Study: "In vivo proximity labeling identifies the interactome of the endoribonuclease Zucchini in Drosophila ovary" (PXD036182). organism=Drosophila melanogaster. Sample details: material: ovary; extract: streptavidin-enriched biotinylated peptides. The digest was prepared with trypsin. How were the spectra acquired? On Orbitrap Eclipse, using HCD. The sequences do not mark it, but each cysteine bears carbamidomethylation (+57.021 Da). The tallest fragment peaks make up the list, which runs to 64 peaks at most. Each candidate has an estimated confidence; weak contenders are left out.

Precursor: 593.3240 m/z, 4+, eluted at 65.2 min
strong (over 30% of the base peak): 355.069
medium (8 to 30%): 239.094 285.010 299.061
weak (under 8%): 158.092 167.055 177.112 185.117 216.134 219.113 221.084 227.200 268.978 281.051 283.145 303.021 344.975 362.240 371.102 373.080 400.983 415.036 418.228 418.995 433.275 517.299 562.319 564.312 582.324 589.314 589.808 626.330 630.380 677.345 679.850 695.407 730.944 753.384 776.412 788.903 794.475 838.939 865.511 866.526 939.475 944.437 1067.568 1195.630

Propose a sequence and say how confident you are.
1) (pyro)-QAISKALVAFYQKYVDEASKK	0.99

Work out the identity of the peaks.
y(3) = 362.240, y(4) = 433.275, y(5) = 562.319, y(6) = 677.345, y(7) = 776.412, y(8) = 939.475, y(9) = 1067.568, y(10) = 1195.630, y(11) 2+ = 679.850, y(12) 2+ = 753.384, y(13) 2+ = 788.903, b(6) = 582.324, b(7) = 695.407, b(8) = 794.475, b(9) = 865.511, y(10)-H2O 2+ = 589.314, y(10)-NH3 2+ = 589.808, b(6)-H2O = 564.312

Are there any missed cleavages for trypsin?
The peptide has 3, after K5, K13 and K20.

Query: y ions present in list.
y3, y4, y5, y6, y7, y8, y9, y10, y11, y12 and y13.

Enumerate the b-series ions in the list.
b6, b7, b8 and b9.

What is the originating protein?
Small ribosomal subunit protein uS9 (RpS16, Q9W237), residues 88 to 108.